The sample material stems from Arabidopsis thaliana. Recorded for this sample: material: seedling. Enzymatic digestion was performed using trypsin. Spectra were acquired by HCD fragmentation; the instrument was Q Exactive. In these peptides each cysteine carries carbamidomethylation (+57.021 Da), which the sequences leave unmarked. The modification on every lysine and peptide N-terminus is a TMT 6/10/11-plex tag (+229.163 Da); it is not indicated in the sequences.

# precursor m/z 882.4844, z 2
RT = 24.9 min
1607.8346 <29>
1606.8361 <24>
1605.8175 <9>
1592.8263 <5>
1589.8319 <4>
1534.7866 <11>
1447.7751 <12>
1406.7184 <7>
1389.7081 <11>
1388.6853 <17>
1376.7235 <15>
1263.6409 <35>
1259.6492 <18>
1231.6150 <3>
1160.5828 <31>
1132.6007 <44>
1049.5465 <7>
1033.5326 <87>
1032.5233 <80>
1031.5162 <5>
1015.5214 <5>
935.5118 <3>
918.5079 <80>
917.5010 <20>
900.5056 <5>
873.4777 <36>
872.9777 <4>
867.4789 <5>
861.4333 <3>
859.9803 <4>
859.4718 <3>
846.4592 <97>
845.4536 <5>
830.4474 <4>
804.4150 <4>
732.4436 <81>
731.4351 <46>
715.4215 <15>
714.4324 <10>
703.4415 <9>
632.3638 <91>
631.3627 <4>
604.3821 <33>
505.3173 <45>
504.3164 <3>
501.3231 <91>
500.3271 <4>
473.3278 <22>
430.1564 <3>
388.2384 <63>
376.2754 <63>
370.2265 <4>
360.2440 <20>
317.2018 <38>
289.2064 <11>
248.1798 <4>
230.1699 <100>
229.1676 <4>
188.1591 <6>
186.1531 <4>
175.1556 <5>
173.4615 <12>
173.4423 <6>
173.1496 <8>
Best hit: SALMVDADQVEK
Confidence: 99%
Lower-ranked matches: none found
Mods: only the fixed ones
Theoretical neutral mass: 1762.9541 Da
Matched intensity: 87%
Bonds covered: 11 of 11
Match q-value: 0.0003
Source protein: Large ribosomal subunit protein bL31c (RPL31, Q9FWS4)
Residues: 97-108
Protein's organism: Arabidopsis thaliana
Residues whose order the peaks leave open: none
Assignments: whole tag 230.17, b6 846.46, b3 501.32, b4 632.36, y7 1033.53, y4 732.44, b8 1032.52, y6 918.51, y1 376.28, b2 388.24, b5 731.44, y2 505.32, y8 1132.60, b1 317.20, p-H2O²⁺ 873.48, y9 1263.64, y3 604.38, b9 1160.58, a3 473.33, a2 360.24, b7 917.50, b10 1259.65, b11 1388.69, y4-NH3 715.42, y10 1376.72, y11 1447.78, a1 289.21, y4-H2O 714.43, a5 703.44, y6-H2O 900.51, y7-H2O 1015.52, b2-H2O 370.23, y5-NH3 830.45, int. DADQ 430.16